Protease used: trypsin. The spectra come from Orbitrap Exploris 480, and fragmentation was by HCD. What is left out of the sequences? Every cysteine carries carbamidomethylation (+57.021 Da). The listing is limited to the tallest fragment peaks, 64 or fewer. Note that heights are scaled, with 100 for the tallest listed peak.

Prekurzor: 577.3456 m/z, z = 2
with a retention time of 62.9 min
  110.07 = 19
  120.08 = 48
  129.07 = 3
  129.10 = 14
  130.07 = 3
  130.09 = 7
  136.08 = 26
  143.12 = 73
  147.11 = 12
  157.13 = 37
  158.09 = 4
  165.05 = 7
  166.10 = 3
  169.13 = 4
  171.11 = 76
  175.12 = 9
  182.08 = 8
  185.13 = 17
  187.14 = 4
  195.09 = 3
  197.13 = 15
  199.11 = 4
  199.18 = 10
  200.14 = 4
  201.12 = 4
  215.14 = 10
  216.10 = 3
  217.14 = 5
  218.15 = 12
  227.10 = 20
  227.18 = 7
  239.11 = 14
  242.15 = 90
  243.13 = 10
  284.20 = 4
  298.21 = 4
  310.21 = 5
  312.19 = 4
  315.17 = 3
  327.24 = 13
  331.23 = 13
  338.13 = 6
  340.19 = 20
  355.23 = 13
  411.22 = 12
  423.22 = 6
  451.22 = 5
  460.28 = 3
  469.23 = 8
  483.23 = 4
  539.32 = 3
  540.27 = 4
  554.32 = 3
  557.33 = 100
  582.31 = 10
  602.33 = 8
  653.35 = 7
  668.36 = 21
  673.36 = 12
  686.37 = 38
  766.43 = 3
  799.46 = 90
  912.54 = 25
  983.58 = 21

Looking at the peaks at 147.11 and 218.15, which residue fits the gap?
The interval measures 71.04 and matches alanine (A), residue mass 71.04.

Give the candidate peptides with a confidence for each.
GLAILEPEIAK 0.99

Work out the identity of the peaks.
147.11	y1
218.15	y2
331.23	y3
460.28	y4
557.33	y5
686.37	y6
799.46	y7
912.54	y8
983.58	y9
171.11	b2
242.15	b3
355.23	b4
129.10	y1-H2O
130.09	y1-NH3
200.14	y2-H2O
201.12	y2-NH3
539.32	y5-H2O
668.36	y6-H2O
143.12	a2
327.24	a4
157.13	internal-LA-CO
185.13	internal-LA
199.11	internal-EP-CO
199.18	internal-IL-CO
215.14	internal-LE-CO
227.10	internal-EP
227.18	internal-IL
243.13	internal-LE
298.21	internal-LAI
340.19	internal-LEP
411.22	internal-PEIA
469.23	internal-LEPE

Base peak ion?
m/z: 557.33 | Ion: y5 | Description: the last 5 residues (PEIAK), charge 1+

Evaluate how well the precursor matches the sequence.
A theoretical m/z of 577.3450 puts the error at +1.1 ppm.

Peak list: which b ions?
b2, b3 and b4.